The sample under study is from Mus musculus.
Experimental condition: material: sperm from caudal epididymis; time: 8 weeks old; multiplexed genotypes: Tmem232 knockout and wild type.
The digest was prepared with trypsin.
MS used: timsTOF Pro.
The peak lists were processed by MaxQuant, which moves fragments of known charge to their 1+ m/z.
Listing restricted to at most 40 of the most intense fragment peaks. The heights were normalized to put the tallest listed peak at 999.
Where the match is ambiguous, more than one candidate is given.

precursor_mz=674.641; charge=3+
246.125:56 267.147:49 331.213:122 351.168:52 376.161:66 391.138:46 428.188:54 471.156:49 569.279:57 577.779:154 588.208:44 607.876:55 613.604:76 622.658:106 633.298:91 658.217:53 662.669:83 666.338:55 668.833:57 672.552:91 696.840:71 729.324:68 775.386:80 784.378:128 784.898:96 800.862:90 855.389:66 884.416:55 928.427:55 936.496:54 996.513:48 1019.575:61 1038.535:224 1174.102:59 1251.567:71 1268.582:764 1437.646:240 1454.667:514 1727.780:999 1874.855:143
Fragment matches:
267.147,a2
784.378,y13 2+
855.389,y14-H2O 2+
1038.535,y9
1251.567,y11-NH3
1268.582,y11
1437.646,y12-NH3
1454.667,y12
1727.780,y14
1874.855,y15
Potential peptides: {"FFC(cam)LWDDSTSLFGDRR": "90%"}
Mods: carbamidomethylation on C3
Chemical formula: C91H128N24O27S
Calculated mass: 2020.9101 Da
Bonds covered: 6 of 15
Protein: EF-hand domain-containing family member C2 (Efhc2, Q9D485)
Species: Mus musculus
Precursor neutral mass: 2020.901 Da